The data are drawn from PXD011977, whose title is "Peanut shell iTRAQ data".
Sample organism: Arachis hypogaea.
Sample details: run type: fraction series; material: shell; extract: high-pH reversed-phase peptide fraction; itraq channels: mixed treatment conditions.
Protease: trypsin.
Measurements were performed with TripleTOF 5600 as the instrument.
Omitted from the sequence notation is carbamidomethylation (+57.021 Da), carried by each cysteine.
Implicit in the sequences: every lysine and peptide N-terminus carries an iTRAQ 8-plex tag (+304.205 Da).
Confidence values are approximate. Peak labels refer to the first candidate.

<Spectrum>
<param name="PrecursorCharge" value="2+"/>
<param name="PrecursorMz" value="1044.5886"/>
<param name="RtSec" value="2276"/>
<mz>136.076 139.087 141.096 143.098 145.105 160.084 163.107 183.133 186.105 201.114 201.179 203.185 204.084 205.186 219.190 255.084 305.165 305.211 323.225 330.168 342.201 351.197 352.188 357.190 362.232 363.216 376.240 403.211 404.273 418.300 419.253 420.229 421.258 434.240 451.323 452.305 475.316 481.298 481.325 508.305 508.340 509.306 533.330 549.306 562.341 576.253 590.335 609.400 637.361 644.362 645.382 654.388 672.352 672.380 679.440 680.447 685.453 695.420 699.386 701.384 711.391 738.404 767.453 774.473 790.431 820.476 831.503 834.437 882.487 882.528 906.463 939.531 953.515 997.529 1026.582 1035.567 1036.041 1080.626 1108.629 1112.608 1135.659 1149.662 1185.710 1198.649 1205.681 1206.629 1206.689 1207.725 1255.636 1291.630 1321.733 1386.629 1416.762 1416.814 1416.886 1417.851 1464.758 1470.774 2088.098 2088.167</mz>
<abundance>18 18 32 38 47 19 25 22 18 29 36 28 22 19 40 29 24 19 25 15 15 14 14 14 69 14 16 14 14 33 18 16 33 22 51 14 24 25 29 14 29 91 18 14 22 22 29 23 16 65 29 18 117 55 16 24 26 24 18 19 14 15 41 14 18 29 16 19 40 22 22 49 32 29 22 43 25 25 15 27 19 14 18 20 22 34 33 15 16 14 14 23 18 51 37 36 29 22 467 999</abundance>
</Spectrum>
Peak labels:
- y1, 451.32
- y2, 508.34
- y5, 767.45
- y8, 1149.66
- y9, 1206.69
- y11, 1416.81
- y12++, 790.43
- b1, 362.23
- b2, 509.31
- b5, 882.49
- b6, 939.53
- b8, 1135.66
- b9, 1321.73
- a2, 481.30
- a3, 644.36
- precursor-H2O++, 1035.57
- immonium Y, 136.08
Potential peptides: {"GFYPLGPVWSATGK": "confident"}
Modified residues: only the fixed ones
Error: -1.9 ppm
Measured neutral mass: 2087.163 Da
Stretches of unproven order: P4-L5, P7-V8, S10-T12